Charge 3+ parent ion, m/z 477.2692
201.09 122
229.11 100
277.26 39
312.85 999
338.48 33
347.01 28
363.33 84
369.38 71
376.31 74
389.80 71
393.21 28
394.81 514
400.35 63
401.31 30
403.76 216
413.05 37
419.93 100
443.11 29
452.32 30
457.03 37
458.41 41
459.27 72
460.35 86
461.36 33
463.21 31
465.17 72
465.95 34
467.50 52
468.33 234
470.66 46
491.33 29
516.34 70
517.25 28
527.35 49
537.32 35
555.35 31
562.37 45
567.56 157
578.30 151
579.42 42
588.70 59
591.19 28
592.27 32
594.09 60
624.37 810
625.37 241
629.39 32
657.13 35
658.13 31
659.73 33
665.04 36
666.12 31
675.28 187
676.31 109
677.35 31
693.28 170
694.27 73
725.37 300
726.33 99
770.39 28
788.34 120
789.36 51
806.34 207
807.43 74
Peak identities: 527.35 -> y5, 624.37 -> y6 +P, 312.85 -> y6++, 693.28 -> b6, 806.34 -> b7 +L, 229.11 -> b2-H2O, 675.28 -> b6-H2O, 788.34 -> b7-H2O, 394.81 -> b7-H2O++, 578.30 -> a5, 403.76 -> b7++ or y8-H2O++, 625.37 -> y6 isotope, 676.31 -> b6-H2O isotope, 694.27 -> b6 isotope, 789.36 -> b7-H2O isotope, 807.43 -> b7 isotope
Suggested sequence: VFEETSLPGILPK (99%)
Calculated monoisotopic mass: 1428.7864 Da
Intensity explained: 59%
Bonds covered: 3 of 12
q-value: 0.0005
Order not shown by the fragments: V1-S6, G9-K13

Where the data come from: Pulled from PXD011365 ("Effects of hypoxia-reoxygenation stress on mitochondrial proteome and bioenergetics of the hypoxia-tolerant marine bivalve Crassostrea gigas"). Species: Magallana gigas. Recorded for this sample: material: gill mitochondria; extract: phosphoprotein-enriched mitochondrial proteins. Protease: trypsin. Tandem mass spectra were obtained by CID. Fragment tolerance: 0.5 m/z.